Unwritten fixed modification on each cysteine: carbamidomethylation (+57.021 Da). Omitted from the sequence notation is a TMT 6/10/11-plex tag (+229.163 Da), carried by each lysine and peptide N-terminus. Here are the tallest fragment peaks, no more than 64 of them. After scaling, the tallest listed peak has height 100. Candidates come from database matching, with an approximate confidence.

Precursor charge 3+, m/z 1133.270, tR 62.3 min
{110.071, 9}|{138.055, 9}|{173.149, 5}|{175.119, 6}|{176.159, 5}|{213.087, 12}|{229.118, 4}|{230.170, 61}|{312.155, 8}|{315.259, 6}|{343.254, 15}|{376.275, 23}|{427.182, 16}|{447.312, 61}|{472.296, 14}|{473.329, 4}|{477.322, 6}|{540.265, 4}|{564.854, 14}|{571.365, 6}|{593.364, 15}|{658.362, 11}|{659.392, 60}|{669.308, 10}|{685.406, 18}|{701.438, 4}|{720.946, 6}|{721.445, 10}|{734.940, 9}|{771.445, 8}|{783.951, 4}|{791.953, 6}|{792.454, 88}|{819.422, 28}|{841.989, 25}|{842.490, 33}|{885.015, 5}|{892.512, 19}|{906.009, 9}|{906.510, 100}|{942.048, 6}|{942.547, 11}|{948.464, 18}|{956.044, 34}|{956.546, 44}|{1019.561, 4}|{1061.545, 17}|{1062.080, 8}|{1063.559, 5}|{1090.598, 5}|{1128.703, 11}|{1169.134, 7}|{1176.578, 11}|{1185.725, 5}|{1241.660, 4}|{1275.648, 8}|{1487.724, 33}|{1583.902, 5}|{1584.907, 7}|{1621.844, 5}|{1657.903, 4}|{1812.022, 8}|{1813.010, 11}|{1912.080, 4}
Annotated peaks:
  376.275 y1 +K
  447.312 y2 +A
  659.392 y4 +PD
  819.422 y5 +C
  948.464 y6 +E
  1061.545 y7 +L
  1176.578 y8 +D
  1275.648 y9 +V
  1487.724 y11 +PD
  343.254 b1 +L
  472.296 b2 +E
  658.362 b4 +GE
  771.445 b5 +L
  1128.703 b6 +K
  564.854 b6^2
  1185.725 b7 +G
  593.364 b7^2
  685.406 b9^2 +PS
  734.940 b10^2 +V
  1583.902 b11 +D
  792.454 b11^2
  841.989 b12^2 +V
  1812.022 b13 +E
  906.510 b13^2
  956.044 b14^2 +V
  1062.080 b16^2 +PD
  1169.134 b18^2 +VD
  315.259 a1
  213.087 int PD
  229.118 int VE
  312.155 int VPD
  427.182 int PDVD
  540.265 int PDVDL
  669.308 int PDVDLE
  230.170 cleaved tag
  842.490 b12^2+i
  956.546 b14^2+i
  1584.907 b11+i
  1813.010 b13+i
Proposed peptide: LEGELKGPSVDVEVPDVDLECPDAK
How sure: 0.99
Also possible: nothing close
Molecular formula: C140[13C]12H248N31[15N]3O50S | Monoisotopic mass: 3396.7943 Da | Matched intensity: 84% | Cleavages seen: 20 of 24 | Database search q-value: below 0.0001 | Residues whose order the peaks leave open: G3-E4, P8-S9, P15-D16, P22-D23

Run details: Organism: Mus musculus. Sample details: strain: C57BL/6N; sex: male and female mixed in TMT set. Digestion: trypsin. These are HCD spectra acquired on Orbitrap Exploris 240.